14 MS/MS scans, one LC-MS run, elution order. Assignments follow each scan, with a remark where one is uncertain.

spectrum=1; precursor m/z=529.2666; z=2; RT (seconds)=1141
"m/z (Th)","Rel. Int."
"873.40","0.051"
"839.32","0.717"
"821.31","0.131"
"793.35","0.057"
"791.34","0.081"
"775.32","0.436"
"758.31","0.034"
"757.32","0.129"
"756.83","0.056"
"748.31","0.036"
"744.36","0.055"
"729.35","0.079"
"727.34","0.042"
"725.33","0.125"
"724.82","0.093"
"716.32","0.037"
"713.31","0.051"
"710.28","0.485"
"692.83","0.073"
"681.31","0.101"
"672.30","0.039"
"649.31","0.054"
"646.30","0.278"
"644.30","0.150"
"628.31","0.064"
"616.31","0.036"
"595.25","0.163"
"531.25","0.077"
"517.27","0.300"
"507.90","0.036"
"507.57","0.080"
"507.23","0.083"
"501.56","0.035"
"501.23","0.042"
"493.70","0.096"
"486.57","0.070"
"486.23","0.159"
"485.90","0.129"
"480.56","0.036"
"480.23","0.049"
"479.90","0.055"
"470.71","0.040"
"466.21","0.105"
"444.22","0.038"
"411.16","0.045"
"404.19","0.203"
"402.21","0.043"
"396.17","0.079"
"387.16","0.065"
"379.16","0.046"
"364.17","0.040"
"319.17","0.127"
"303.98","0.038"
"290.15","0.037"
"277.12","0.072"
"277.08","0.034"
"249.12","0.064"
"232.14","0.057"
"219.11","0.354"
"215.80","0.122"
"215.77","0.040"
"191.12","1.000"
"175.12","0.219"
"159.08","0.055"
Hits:
#1 ALEEAQGSPR: 90%
Chemical formula: C43H72N14O17; Calculated mass: 1056.5200 Da; Error: -1.3 ppm; Organism: Bos taurus
What each peak is:
y1 175.12
y7-NH3++ 364.17
b7-H2O 681.31
y7-NH3 727.34
y7 744.36
y8 873.40
Looks chimeric with: ASERAEM[+15.9949]M[+15.9949]ELNDR, 3+, precursor 528.56. Ions: b2 159.08, y2 290.15, y3 404.19, b4 444.22, y4 517.27, b6 644.30, b7 791.34, y6 793.35

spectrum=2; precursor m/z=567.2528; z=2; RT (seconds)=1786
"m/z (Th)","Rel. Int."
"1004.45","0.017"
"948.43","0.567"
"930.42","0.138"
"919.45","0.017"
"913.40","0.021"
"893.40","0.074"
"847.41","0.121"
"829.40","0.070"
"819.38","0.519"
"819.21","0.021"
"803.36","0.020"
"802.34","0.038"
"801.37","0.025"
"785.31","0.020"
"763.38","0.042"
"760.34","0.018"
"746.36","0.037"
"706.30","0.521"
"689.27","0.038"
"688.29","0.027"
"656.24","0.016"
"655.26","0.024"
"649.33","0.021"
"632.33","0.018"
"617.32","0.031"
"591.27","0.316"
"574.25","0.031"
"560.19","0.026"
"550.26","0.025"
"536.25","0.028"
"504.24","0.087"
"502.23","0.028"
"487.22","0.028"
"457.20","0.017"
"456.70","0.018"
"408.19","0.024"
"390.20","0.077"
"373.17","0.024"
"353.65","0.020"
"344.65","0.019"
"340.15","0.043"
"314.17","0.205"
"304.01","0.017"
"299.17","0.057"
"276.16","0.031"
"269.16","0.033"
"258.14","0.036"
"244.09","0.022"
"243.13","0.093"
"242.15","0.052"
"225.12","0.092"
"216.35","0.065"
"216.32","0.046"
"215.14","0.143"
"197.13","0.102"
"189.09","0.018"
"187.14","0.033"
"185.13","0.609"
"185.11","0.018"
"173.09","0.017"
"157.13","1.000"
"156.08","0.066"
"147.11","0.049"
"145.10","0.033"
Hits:
#1 EPFEEEPEK: 90%
Chemical formula: C50H72N10O20; Calculated mass: 1132.4924 Da; Error: -1.2 ppm; Organism: Bos taurus
What each peak is:
y1 147.11
y2-H2O 258.14
y2 276.16
y6 760.34
y8 1004.45

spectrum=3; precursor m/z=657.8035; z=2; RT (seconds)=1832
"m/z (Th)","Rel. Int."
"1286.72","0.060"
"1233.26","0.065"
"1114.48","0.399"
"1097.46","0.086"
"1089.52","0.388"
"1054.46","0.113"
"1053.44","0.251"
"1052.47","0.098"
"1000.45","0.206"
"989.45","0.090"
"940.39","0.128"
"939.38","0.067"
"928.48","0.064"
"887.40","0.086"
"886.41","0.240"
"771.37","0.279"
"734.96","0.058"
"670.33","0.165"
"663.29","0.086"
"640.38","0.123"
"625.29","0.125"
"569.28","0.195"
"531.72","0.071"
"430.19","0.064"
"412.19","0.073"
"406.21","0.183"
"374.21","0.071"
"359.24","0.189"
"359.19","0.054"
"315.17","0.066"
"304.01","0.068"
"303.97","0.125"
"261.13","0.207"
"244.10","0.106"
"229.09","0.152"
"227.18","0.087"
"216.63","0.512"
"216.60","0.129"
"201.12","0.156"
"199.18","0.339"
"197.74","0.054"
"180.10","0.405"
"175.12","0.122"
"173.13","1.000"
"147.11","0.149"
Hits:
#1 SINNDTTYC[+57.0215]VK: 99%
Chemical formula: C54H87N15O21S; Calculated mass: 1313.5922 Da; Error: +0.2 ppm; Organism: Bos taurus
What each peak is:
y1 147.11
a2 173.13
b2 201.12
internal-NN 229.09
b3 315.17
y3 406.21
b4-NH3 412.19
y4 569.28
y5 670.33
y6 771.37
y7 886.41
y8 1000.45
y9-NH3 1097.46
y9 1114.48

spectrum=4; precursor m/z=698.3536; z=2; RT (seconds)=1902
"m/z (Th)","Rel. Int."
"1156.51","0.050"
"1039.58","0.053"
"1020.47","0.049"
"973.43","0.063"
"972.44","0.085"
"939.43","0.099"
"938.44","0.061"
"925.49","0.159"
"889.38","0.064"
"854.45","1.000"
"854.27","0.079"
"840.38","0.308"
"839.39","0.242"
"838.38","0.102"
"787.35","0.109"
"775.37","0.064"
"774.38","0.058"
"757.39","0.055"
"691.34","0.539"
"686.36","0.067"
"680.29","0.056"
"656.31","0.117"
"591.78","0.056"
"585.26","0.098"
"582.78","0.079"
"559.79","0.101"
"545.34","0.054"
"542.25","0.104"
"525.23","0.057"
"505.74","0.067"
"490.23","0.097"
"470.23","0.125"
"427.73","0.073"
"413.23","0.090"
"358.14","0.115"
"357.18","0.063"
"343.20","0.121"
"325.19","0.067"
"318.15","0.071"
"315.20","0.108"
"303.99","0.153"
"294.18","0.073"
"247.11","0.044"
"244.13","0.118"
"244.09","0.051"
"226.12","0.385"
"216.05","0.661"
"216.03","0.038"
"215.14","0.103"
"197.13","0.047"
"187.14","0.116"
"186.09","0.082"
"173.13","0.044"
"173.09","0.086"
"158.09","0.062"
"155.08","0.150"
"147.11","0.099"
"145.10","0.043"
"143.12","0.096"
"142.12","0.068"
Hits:
#1 NAGDLAPAGGAASAPR: 90%
Chemical formula: C57H94N20O21; Calculated mass: 1394.6902 Da; Error: +1.7 ppm; Organism: Bos taurus
What each peak is:
a2 158.09
b2 186.09
internal-PAG 226.12
b4 358.14
y10++ 427.73
b6-NH3 525.23
b6 542.25
y8 686.36
y9 757.39
y10 854.45
y11 925.49

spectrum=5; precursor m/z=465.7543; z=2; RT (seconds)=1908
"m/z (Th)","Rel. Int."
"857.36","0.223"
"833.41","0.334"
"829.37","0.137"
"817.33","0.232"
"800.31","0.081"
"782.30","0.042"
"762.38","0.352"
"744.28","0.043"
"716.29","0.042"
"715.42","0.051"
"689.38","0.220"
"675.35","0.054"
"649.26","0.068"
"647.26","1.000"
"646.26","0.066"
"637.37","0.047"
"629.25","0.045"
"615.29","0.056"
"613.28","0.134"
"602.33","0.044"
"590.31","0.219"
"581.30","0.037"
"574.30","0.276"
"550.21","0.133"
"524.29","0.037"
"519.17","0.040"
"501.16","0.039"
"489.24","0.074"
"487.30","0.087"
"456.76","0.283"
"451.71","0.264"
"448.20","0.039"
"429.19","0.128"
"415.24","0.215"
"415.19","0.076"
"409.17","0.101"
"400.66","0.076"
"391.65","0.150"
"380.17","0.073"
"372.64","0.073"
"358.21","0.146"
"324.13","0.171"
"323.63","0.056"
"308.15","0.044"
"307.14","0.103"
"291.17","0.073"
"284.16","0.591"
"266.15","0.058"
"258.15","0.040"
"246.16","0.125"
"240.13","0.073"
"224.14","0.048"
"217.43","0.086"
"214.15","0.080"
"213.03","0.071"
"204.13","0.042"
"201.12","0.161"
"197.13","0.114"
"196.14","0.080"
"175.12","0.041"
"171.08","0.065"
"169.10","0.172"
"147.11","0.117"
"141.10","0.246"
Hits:
#1 QSLIQDAR: 90%
Chemical formula: C38H67N13O14; Calculated mass: 929.4930 Da; Error: +1.1 ppm
What each peak is:
y1 175.12
y2 246.16
y6++ 358.21
y4 489.24
y5 602.33
y6 715.42

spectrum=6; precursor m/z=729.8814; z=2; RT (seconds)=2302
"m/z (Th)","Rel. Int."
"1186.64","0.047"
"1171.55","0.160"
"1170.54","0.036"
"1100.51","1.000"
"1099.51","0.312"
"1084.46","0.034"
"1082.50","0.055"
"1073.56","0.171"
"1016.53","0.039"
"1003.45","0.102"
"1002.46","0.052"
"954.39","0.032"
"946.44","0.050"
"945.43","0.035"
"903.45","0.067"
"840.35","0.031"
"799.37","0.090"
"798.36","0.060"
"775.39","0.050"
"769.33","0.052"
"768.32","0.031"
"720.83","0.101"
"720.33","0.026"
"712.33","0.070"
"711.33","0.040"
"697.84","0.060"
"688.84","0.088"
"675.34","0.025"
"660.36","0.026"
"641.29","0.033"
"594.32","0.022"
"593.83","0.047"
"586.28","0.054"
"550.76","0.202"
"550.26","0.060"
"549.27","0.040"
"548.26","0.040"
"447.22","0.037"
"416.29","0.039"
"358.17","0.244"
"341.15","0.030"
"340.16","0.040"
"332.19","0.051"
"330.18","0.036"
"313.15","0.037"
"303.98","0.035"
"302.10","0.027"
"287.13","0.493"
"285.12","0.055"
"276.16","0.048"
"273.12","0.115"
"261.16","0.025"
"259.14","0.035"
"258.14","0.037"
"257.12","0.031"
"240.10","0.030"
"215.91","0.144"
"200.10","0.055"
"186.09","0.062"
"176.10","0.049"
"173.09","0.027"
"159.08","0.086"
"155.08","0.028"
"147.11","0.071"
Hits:
#1 SGQLGLQDEDLRK: 90%
Chemical formula: C60H103N19O23; Calculated mass: 1457.7474 Da; Error: +0.6 ppm; Organism: Bos taurus
What each peak is:
y1 147.11
b3 273.12
y3 416.29
y10++ 593.83
y5 660.36
y6 775.39
y7 903.45
y8 1016.53
y9 1073.56
y10 1186.64

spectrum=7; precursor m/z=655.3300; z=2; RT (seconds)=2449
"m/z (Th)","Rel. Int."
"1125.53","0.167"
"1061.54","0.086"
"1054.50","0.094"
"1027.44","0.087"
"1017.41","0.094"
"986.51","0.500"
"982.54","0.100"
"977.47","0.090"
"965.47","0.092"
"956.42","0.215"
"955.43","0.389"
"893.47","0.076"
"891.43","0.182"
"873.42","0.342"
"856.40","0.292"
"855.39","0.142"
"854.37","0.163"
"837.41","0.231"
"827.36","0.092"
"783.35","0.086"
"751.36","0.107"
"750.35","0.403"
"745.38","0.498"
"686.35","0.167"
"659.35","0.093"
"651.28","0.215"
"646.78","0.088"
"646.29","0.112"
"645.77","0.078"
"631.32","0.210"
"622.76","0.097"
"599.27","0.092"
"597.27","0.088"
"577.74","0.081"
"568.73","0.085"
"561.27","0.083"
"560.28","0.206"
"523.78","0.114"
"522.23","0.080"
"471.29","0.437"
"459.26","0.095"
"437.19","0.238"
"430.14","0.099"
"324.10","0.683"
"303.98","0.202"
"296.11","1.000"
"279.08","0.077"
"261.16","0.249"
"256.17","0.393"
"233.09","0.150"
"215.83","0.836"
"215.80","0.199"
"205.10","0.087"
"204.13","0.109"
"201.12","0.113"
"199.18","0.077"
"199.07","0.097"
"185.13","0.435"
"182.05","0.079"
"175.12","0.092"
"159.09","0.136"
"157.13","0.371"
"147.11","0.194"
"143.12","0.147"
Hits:
#1 AIAVTAQEM[+15.9949]MTK: 50%
#2 AIAVTAQEMM[+15.9949]TK: 45%
Organism: Bos taurus
What each peak is (first sequence):
y1 147.11
a2 157.13
b2 185.13
b3 256.17
y6 783.35
y7 854.37
y8-CH4SO 891.43
y8 955.43
y9 1054.50
y10 1125.53

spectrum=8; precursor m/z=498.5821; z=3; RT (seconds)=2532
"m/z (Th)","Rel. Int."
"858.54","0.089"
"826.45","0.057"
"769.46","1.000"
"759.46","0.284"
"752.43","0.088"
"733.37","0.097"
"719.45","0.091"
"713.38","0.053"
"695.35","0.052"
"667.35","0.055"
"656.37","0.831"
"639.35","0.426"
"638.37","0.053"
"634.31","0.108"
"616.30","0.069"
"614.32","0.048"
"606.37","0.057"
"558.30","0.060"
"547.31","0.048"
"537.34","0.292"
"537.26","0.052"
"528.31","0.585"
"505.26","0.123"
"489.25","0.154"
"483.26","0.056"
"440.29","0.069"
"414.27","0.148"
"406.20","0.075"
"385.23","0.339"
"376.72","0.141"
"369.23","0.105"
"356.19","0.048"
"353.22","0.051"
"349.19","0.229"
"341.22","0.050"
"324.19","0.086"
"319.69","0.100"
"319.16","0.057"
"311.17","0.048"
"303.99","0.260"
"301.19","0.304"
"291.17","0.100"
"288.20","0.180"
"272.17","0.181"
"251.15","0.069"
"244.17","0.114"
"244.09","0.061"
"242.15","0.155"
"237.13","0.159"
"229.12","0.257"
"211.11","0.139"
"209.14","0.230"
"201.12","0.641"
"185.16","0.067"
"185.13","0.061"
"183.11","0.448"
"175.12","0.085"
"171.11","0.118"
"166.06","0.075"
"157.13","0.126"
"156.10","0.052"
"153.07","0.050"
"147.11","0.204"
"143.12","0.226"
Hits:
#1 LLHSYM[+15.9949]VEVDGSK: 90%
Chemical formula: C65H104N16O22S; Calculated mass: 1492.7232 Da; Error: +0.9 ppm; Organism: Bos taurus
What each peak is:
y1 147.11
y3 291.17
y4 406.20
y5 505.26
b5 614.32
y7 733.37

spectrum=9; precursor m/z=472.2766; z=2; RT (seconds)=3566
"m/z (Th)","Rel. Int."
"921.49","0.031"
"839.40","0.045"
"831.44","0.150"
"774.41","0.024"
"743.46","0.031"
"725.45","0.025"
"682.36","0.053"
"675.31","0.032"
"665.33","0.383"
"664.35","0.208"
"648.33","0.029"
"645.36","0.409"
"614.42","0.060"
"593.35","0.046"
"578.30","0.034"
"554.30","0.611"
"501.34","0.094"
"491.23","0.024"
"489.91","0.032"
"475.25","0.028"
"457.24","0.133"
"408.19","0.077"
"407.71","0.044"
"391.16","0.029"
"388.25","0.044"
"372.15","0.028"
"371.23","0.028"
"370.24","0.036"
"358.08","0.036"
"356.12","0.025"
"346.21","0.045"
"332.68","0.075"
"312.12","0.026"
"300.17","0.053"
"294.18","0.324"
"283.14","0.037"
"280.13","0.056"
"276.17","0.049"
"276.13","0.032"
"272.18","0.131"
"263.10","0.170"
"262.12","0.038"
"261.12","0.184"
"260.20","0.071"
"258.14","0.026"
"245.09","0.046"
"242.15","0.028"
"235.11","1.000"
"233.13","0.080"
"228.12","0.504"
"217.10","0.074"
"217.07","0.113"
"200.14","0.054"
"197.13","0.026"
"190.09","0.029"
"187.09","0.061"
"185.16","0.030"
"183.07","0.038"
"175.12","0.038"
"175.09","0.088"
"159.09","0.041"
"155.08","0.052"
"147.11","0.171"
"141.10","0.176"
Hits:
#1 EAELLQLK: 90%
Chemical formula: C42H74N10O14; Calculated mass: 942.5386 Da; Error: +0.1 ppm; Organism: Bos taurus
What each peak is:
y1 147.11
b2-H2O 183.07
y2 260.20
b3-H2O 312.12
y3-H2O 370.24
y3-NH3 371.23
y3 388.25
y4 501.34
y5 614.42
y6-H2O 725.45
y6 743.46
Looks chimeric with: DFQPYFK, 2+, precursor 472.73. Ions: b2 263.10, y2 294.18, b3 391.16, y3 457.24, y4 554.30, y5 682.36

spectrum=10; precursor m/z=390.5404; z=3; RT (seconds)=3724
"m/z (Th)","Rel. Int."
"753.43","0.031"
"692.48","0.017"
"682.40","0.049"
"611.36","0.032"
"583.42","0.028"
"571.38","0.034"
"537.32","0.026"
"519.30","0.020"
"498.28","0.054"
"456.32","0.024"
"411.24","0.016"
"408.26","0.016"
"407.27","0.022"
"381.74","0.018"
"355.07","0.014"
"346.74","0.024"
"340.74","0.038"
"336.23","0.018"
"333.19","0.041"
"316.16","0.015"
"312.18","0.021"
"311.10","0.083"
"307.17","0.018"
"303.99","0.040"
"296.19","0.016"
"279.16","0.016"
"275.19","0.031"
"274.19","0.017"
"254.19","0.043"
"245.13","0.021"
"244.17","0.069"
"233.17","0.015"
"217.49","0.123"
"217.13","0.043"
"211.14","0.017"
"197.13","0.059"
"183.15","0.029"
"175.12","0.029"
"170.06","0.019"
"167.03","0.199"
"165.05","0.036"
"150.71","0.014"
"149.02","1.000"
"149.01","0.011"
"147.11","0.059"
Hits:
#1 GDPFAALSVHR: 90%
Chemical formula: C52H80N16O15; Calculated mass: 1168.5989 Da; Error: +0.4 ppm; Organism: Bos taurus
What each peak is:
y1 175.12
y2 312.18
y6-NH3++ 333.19
y3 411.24
y4 498.28
y5 611.36
y6 682.40
y7 753.43

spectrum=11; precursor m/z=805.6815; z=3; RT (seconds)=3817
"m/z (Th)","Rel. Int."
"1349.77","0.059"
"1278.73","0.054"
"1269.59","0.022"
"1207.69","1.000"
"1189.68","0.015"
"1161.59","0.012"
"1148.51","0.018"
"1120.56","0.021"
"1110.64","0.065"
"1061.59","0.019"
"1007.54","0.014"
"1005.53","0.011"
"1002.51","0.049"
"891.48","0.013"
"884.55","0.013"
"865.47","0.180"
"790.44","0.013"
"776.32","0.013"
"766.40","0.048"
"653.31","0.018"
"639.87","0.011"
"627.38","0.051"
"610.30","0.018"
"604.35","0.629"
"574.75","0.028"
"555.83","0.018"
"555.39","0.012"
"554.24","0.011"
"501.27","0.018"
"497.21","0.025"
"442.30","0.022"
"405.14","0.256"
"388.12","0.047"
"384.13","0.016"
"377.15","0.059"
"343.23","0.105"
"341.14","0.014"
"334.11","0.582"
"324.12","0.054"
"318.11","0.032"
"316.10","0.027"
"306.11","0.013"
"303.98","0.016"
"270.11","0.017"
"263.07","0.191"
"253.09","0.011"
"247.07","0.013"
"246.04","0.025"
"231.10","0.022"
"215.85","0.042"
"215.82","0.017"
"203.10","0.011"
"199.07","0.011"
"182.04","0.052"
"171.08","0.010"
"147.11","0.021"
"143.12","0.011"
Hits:
#1 GISC[+57.0215]MNTTVSESPFQC[+57.0215]DPDAAK: 60%
What each peak is:
a2 143.12
y1 147.11
y5 501.27
y10++ 574.75
y7 776.32
y10 1148.51
Looks chimeric with: DM[+15.9949]AAPPETEVIVPVK, 2+, precursor 806.42. Ions: b2 263.07, b3 334.11, y3 343.23, b4 405.14, y4 442.30, y5 555.39, y8 884.55, y10 1110.64, y11 1207.69, y12 1278.73, y13 1349.77

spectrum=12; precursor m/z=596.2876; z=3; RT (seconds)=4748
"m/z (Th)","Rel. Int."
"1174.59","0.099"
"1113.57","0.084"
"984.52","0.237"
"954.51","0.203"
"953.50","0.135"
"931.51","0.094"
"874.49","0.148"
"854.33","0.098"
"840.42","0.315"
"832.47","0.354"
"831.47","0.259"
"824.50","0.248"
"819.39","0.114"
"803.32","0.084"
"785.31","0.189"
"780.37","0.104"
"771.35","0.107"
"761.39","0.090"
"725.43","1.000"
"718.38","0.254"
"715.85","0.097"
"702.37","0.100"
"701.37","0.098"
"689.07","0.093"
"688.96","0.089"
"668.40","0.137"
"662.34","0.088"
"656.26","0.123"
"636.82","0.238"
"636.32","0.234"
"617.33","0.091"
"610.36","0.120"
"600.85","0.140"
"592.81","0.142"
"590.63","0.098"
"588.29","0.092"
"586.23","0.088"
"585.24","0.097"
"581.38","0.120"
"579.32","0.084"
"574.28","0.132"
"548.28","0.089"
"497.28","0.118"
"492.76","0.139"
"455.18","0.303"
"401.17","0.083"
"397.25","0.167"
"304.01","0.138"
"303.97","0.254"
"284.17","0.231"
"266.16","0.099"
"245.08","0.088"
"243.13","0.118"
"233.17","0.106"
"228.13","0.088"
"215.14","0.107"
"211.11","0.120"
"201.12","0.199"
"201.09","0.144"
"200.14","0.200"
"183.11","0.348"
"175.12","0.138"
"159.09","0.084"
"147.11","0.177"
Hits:
#1 QVEDMAEC[+57.0215]VGSALLHK: 99%
Chemical formula: C74H123N21O26S2; Calculated mass: 1785.8390 Da; Error: +1.1 ppm; Organism: Bos taurus
What each peak is:
y1 147.11
a2 200.14
internal-AE 201.09
b2-NH3 211.11
b2 228.13
internal-ED 245.08
y2-H2O 266.16
y2 284.17
y3 397.25
b4-NH3 455.18
y9++ 492.76
y10-H2O++ 548.28
y5 581.38
b5-H2O 585.24
b5-NH3 586.23
y11++ 592.81
b6-H2O 656.26
y6 668.40
y13++ 715.85
y7 725.43
y14-H2O++ 771.35
y14++ 780.37
b7-H2O 785.31
b7 803.32
y8 824.50
y9 984.52
y10 1113.57

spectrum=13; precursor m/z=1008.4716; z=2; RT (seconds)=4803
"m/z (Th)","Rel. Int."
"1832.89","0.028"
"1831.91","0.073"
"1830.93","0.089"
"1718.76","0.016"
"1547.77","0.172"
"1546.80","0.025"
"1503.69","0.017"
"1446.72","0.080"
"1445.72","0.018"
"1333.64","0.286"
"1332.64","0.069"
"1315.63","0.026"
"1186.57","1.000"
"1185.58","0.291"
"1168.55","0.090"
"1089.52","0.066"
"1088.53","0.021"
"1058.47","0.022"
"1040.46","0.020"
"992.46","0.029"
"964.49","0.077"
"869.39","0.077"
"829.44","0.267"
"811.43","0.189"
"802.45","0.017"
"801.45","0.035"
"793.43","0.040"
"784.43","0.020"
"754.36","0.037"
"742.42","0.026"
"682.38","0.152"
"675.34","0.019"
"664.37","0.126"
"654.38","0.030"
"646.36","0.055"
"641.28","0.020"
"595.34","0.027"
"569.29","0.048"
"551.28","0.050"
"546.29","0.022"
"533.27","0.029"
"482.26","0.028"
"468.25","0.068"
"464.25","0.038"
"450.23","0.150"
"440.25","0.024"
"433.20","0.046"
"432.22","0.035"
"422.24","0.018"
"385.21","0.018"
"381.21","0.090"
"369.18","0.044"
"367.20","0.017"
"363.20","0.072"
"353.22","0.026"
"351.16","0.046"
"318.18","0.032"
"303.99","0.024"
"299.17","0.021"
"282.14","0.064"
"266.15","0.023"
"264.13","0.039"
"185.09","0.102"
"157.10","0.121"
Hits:
#1 TPVSEDSGEALSSYWLM[+15.9949]K: 60%
What each peak is:
b4-H2O 367.20
b4 385.21
y15 1718.76
Looks chimeric with: SPPSVTLFPPSTEELNGNK, 2+, precursor 1007.51. Ions: b2 185.09, b3 282.14, y3 318.18, b4 369.18, y4 432.22, b5 468.25, b6 569.29, b7 682.38, b8 829.44, y11 1185.58, y12 1332.64, y13 1445.72

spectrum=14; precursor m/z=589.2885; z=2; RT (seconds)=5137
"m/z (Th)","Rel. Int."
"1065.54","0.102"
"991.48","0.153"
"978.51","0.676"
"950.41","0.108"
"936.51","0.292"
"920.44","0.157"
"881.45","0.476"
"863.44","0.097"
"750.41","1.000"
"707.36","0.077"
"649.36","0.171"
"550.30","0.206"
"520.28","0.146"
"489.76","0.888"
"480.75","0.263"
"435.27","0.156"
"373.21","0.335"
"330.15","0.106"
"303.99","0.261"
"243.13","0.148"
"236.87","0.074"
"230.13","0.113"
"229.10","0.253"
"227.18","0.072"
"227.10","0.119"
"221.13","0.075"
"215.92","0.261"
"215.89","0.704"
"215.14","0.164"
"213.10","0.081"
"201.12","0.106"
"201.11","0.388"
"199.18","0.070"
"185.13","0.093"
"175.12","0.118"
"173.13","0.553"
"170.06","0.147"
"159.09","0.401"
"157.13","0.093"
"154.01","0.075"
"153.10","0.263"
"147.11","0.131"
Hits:
#1 WADVWFPEK: 90%
Chemical formula: C59H76N12O14; Calculated mass: 1176.5604 Da; Error: +1.7 ppm; Organism: Bos taurus
What each peak is:
y1 147.11
W immonium 159.09
a2 230.13
y3 373.21
y4 520.28
y7 920.44
y8 991.48
Looks chimeric with: SIPMTVDFIR, 2+, precursor 589.82. Ions: y1 175.12, b2 201.12, y3 435.27, y4 550.30, y6 750.41, y7 881.45, y8 978.51

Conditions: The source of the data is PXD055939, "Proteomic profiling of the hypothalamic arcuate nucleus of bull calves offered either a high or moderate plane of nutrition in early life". Sample source (organism): Bos taurus. Experimental condition: material: hypothalamic arcuate nucleus. Digest: trypsin. How were the spectra acquired? On Q Exactive HF, using HCD.